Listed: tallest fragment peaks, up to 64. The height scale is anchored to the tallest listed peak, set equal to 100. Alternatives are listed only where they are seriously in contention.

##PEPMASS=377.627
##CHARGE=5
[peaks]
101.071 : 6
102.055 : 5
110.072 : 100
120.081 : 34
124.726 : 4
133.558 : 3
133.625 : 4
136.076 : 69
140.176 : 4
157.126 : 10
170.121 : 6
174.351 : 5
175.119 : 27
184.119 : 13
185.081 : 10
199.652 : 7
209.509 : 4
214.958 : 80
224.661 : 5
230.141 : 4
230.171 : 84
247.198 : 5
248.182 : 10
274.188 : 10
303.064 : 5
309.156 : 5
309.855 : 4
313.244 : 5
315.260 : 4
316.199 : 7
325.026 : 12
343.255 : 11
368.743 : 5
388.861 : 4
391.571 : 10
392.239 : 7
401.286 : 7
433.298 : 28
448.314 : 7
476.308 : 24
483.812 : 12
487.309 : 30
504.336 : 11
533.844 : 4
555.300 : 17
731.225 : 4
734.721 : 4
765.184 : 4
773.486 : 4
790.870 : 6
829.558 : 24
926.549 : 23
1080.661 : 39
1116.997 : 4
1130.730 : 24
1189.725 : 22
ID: [TMT6plex]-IEK[TMT6plex]HNHYQK[TMT6plex], 0.98
Modifications: a TMT 6/10/11-plex tag on the N-terminus, a TMT 6/10/11-plex tag on K3 and a TMT 6/10/11-plex tag on K9 | Chemical formula: C77[13C]12H141N20[15N]3O21 | Source protein: Alpha-2-macroglobulin receptor-associated protein (LRPAP1, P30533) | Precursor neutral mass: 1883.099 Da | Stretches of unproven order: E2-K3, H6-Y7, Q8-K9
Annotation: imm Q at 101.07; imm E at 102.06; imm H at 110.07; imm Y at 136.08; tag ion at 230.17; a1 at 315.26; b1 at 343.26; b4++ at 483.81; y2-NH3 at 487.31; y2 at 504.34; b3 at 829.56; b5 at 1080.66

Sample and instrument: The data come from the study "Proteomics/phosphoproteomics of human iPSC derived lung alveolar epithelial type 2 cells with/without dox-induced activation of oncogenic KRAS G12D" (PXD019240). Species sampled: Homo sapiens. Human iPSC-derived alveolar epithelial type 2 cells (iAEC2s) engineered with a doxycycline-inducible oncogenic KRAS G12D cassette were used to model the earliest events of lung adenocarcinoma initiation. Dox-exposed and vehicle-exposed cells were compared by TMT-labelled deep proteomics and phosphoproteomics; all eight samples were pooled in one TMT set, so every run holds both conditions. Sample conditions: strain: iPSC line with NKX2-1 GFP and SFTPC tdTomato reporters; material: iPSC-derived alveolar epithelial type 2 cells; genotype: doxycycline-inducible KRAS G12D in AAVS1; extract: whole proteome; tmt mix: doxycycline vs vehicle. The protease here was trypsin. Spectra from Q Exactive HF-X. Fragment m/z values are singly charged equivalents where a charge could be assigned, and as recorded otherwise.